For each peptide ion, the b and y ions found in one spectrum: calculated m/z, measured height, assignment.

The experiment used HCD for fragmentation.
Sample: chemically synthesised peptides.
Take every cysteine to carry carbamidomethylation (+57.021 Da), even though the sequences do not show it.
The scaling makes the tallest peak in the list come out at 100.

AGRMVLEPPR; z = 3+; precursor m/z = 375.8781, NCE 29
175.119=52.0% y1;
185.116=13.0% y3++;
258.142=2.0% b5++;
272.172=22.0% y2;
285.167=10.0% b3;
369.224=100.0% y3;
416.207=10.0% b4;
498.267=18.0% y4;
515.276=43.0% b5;
527.795=4.0% y9++;
611.351=7.0% y5;
628.360=29.0% b6;
757.403=6.0% b7

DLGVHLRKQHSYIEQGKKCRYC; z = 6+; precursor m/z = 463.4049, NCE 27
179.048=22.0% y1;
229.118=31.0% b2;
286.140=4.0% b3;
324.490=2.0% y7+++;
342.112=3.0% y2;
367.176=4.0% y8+++;
393.673=9.0% y5++;
410.190=2.0% y9+++;
447.885=14.0% y10+++;
486.231=39.0% y7++;
498.213=3.0% y3;
502.239=5.0% y11+++;
531.250=8.0% y12+++;
550.260=44.0% y8++;
559.634=4.0% b14+++;
614.782=100.0% y9++;
658.244=15.0% y4;
671.324=54.0% y10++;
752.855=15.0% y11++;
786.339=13.0% y5;
796.371=6.0% y12++;
971.455=5.0% y7

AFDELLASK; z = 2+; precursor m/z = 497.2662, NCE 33
147.113=6.0% y1;
219.113=21.0% b2;
234.145=23.0% y2;
305.182=34.0% y3;
334.140=8.0% b3;
418.266=23.0% y4;
463.182=3.0% b4;
531.350=18.0% y5;
576.266=4.0% b5;
660.393=25.0% y6;
775.420=100.0% y7;
922.488=9.0% y8

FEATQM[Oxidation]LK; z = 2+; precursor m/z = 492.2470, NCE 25
147.113=3.0% y1;
277.118=53.0% b2;
318.673=1.0% y5++;
348.155=7.0% b3;
354.191=2.0% y6++;
407.232=4.0% y3;
449.203=1.0% b4;
535.291=6.0% y4;
636.339=21.0% y5;
707.376=100.0% y6;
836.418=19.0% y7

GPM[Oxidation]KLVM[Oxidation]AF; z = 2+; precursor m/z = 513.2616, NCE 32
155.081=18.5% b2;
166.086=100.0% y1;
237.123=57.6% y2;
302.117=12.0% b3;
321.686=4.3% b6++;
384.159=23.9% y3;
395.204=17.4% b7++;
430.212=20.7% b4;
430.722=9.8% b8++;
483.227=4.3% y4;
484.751=14.1% y8++;
543.296=21.7% b5;
596.311=2.2% y5;
642.364=41.3% b6;
724.406=14.1% y6;
789.400=21.7% b7;
860.437=12.0% b8;
871.442=13.0% y7

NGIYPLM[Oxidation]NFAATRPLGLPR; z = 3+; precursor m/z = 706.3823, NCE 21
172.072=8.0% b2;
285.156=40.0% b3;
448.219=12.0% b4;
656.878=1.0% y12++;
730.396=2.0% y13++;
786.938=2.0% y14++;
835.464=100.0% y15++;
916.996=88.0% y16++;
973.538=2.0% y17++